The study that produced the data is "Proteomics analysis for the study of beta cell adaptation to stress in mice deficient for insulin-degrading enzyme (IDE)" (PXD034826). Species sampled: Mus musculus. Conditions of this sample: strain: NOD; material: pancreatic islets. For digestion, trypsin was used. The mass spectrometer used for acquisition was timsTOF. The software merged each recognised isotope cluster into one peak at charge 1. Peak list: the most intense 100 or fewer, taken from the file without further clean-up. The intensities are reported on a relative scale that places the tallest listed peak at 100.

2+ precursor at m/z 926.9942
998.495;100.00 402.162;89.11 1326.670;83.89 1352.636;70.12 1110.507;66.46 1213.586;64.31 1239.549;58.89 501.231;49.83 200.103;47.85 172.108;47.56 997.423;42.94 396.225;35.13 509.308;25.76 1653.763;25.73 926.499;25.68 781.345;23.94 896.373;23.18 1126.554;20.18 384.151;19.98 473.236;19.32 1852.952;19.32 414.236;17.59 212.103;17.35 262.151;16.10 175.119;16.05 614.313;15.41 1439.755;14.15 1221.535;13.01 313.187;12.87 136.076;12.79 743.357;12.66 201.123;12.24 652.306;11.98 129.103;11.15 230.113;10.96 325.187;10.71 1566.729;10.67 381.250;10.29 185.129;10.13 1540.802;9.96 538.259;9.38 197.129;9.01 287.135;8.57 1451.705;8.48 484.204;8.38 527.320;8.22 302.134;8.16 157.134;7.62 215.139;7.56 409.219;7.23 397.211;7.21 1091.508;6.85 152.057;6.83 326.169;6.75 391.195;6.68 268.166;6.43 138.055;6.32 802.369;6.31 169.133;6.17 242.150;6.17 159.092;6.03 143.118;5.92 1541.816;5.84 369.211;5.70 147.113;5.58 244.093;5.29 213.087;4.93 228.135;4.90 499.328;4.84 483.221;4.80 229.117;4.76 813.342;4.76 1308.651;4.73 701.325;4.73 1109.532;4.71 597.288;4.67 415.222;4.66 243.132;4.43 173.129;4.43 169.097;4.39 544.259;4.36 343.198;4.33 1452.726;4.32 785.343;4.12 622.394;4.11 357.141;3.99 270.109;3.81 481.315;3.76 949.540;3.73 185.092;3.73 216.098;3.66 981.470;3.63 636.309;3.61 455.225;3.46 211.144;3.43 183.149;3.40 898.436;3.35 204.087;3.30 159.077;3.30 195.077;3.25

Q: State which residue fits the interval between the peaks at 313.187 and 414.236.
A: It works out to 101.049, which fits threonine (T) (residue mass 101.048).

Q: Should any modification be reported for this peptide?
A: No, none.

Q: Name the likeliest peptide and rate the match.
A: ALQTILSQPVTYEAYR (0.99)

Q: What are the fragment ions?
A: 136.076 [Y immonium]; 157.134 [a2]; 175.119 [y1]; 185.129 [b2]; 313.187 [b3]; 325.187 [int(QPV)]; 343.198 [int(LQT)]; 396.225 [b4-18]; 397.211 [b4-17]; 409.219 [y3]; 414.236 [b4]; 499.328 [a5]; 509.308 [b5-18]; 527.320 [b5]; 538.259 [y4]; 622.394 [b6-18]; 701.325 [y5]; 785.343 [y6-17]; 802.369 [y6]; 981.470 [y8-17]; 998.495 [y8]; 1109.532 [y9-17]; 1126.554 [y9]; 1213.586 [y10]; 1308.651 [y11-18]; 1326.670 [y11]; 1439.755 [y12]; 1540.802 [y13]; 1541.816 [y13 isotope]

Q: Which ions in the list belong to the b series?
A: b2, b3, b4 and b5.